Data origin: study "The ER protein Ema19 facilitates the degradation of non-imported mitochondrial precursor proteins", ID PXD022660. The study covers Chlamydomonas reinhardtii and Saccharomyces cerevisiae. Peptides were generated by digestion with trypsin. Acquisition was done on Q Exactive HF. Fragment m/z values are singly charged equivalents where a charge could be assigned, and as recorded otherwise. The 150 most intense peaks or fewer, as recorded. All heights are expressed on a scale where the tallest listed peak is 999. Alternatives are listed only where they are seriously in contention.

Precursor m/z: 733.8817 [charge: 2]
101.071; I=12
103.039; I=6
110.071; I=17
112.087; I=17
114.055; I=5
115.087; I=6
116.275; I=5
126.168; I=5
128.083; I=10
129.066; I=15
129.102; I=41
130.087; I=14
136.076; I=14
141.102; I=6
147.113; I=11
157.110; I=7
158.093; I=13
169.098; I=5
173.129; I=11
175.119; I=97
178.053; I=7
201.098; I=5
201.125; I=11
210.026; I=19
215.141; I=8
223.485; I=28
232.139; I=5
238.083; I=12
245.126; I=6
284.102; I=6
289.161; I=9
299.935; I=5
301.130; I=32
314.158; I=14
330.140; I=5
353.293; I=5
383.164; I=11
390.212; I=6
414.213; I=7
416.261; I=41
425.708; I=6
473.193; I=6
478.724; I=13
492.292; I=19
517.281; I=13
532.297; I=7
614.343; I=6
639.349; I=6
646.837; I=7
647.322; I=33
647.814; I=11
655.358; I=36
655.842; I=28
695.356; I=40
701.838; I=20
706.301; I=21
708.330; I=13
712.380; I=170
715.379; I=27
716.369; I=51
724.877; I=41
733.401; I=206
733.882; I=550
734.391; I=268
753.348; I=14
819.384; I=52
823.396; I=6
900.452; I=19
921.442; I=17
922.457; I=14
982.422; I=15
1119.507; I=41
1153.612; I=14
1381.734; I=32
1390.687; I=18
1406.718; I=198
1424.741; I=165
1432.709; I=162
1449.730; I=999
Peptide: [+43.0058]-NRPRPSGNEGAIR
Assignment confidence: 40%
Also possible: none of these [60%]
Annotation:
  112.087 R-NH3 immonium
  157.110 y1-H2O
  158.093 y1-NH3
  175.119 y1
  314.158 b2
  416.261 y4
  655.358 y12(2+)
  716.369 y7
  724.877 prec-H2O(2+)
  733.882 prec(2+)
  900.452 y9
  922.457 b8
  1153.612 y11